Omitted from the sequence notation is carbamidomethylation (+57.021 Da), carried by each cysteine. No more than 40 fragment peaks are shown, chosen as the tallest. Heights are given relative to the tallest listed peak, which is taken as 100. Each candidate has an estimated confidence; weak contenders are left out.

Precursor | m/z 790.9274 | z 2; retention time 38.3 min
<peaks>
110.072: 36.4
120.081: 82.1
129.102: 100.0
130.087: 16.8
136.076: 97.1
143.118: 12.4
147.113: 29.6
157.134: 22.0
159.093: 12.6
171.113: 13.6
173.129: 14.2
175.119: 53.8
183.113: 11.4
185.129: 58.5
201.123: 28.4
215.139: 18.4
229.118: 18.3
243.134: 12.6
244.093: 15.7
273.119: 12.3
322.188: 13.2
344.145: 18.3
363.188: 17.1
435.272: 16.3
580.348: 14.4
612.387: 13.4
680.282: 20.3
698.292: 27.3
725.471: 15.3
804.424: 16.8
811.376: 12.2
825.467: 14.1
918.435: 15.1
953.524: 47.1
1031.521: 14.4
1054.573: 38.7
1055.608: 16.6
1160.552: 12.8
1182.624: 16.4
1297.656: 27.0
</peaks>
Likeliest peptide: IAVDQTGANYILFR
Est. probability: 99%
PTMs: none
Explained intensity: 50%
Precursor neutral mass: 1579.840 Da
Residues whose order the peaks leave open: I1-A2, G7-A8, N9-I11
Fragment annotation: 120.08 is imm. F; 136.08 is imm. Y; 143.12 is internal AV-28; 157.13 is a2; 171.11 is internal AV; 175.12 is y1; 185.13 is b2; 244.09 is internal DQ; 322.19 is y2; 435.27 is y3; 825.47 is y6; 953.52 is y8; 1054.57 is y9; 1182.62 is y10; 1297.66 is y11

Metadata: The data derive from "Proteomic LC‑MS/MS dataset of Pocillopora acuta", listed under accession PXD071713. In terms of species, the sample is from Pocillopora acuta. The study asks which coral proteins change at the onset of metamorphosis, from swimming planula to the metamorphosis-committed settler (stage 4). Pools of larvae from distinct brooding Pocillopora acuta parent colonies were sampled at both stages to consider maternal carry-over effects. Conditions of this sample: material: whole larvae (pool of 10); time: stage 4 settler. Digestion protease: trypsin. Data were collected with HCD fragmentation on Q Exactive HF.